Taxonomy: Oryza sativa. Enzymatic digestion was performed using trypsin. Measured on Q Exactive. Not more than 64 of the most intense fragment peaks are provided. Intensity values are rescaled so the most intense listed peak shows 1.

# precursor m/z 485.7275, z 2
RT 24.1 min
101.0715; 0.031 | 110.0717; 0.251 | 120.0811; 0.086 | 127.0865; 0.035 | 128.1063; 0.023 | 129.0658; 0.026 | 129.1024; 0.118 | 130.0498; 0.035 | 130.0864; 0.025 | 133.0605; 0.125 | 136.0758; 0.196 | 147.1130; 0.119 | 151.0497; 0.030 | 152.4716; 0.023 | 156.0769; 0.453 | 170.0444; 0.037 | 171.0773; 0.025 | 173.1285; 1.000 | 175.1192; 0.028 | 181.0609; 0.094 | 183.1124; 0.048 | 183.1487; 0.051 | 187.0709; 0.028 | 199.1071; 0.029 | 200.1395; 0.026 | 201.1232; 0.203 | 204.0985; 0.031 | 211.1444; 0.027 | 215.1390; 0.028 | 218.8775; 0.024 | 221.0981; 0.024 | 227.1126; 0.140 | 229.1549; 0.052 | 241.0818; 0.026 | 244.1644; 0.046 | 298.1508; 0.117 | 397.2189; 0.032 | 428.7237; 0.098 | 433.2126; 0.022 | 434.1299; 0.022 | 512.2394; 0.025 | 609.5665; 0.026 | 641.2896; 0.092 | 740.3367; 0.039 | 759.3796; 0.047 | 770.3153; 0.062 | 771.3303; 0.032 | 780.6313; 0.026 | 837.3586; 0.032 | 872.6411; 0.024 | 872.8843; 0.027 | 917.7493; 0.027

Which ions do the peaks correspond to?
  156.0769 y1
  227.1126 y2
  298.1508 y3
  397.2189 y4
  641.2896 y6
  201.1232 b2
  183.1124 b2-H2O
  173.1285 a2
  110.0717 immonium H

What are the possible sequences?
SLEEDVAAH
Conf.: high, 99%